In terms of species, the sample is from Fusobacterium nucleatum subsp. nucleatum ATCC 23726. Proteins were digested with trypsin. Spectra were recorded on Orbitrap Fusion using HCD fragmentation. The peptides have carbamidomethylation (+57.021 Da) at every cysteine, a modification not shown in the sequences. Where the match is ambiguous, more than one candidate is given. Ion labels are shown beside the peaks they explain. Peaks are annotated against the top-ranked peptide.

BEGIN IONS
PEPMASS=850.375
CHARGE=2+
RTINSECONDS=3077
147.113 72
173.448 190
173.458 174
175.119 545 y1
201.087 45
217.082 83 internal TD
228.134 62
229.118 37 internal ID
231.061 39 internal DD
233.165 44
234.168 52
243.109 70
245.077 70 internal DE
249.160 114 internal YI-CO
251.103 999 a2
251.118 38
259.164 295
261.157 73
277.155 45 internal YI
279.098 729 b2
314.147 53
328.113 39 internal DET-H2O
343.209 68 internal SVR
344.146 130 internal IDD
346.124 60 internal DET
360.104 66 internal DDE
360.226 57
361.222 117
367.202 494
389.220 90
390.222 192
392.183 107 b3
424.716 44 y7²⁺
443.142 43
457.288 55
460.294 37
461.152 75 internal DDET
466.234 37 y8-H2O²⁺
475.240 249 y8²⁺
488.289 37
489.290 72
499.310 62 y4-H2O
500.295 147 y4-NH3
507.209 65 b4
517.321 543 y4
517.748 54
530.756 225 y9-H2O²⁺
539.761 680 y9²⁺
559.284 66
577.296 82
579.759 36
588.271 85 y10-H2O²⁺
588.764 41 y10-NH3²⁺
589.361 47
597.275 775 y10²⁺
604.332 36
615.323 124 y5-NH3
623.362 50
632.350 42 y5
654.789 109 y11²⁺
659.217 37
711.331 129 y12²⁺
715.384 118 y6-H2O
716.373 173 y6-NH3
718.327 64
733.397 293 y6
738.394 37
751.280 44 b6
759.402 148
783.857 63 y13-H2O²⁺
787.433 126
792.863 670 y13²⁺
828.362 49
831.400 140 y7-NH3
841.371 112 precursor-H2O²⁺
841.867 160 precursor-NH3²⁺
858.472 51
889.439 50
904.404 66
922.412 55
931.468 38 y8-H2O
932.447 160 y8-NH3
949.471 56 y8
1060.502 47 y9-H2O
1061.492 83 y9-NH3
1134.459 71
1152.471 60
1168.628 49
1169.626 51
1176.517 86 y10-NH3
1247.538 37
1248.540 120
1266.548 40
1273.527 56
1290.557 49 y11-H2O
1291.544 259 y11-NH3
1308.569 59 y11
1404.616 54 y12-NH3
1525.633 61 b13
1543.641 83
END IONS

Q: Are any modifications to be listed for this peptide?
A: No modification to report.

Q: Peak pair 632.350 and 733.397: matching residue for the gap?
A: The residue matching the gap of 101.047 is threonine (T), residue mass 101.048.

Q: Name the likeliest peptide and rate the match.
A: DYIDDETDTDSVRR, probability 99%

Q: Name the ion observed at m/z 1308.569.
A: m/z: 1308.569 | Ion: y11 | Description: the last 11 residues (DDETDTDSVRR), charge 1+